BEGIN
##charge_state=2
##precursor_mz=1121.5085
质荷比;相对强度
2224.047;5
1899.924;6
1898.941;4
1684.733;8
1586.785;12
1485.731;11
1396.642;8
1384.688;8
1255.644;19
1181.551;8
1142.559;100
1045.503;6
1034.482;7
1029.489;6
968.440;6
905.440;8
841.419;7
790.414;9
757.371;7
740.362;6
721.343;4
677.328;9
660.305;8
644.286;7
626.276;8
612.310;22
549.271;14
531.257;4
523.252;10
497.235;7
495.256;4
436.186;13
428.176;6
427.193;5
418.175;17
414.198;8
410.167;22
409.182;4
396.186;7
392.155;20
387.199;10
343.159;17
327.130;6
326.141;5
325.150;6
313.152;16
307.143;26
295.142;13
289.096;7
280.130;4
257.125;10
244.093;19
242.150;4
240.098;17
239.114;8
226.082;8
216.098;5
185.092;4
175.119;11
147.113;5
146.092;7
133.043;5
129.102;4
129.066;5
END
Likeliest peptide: QQSTIC(+57.02)QSQFEDLQIEC(+57.02)K [99%]
Modifications: carbamidomethylation on C6 and carbamidomethylation on C17; Molecular formula: C92H148N26O35S2; Mass error: -0.8 ppm; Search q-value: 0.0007
Explained peaks: {"y1-H2O": 129.10, "immonium C(cam)": 133.04, "y1": 147.11, "b2-H2O": 239.11, "b2-NH3": 240.10, "b2": 257.13, "y2": 307.14, "b3-NH3": 327.13, "y3-H2O": 418.18, "b4-H2O": 427.19, "b4-NH3": 428.18, "y3": 436.19, "y4-H2O": 531.26, "y4": 549.27, "y5-NH3": 660.31, "y5": 677.33, "y6": 790.41, "y7": 905.44, "y8": 1034.48, "y9": 1181.55, "y11": 1396.64, "y13": 1684.73}

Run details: Organisms in this study: Spodoptera frugiperda and Trichoplusia ni. The digestion used trypsin. Peaks come from MaxQuant's processed lists, in which most multiply charged fragments are given as 1+.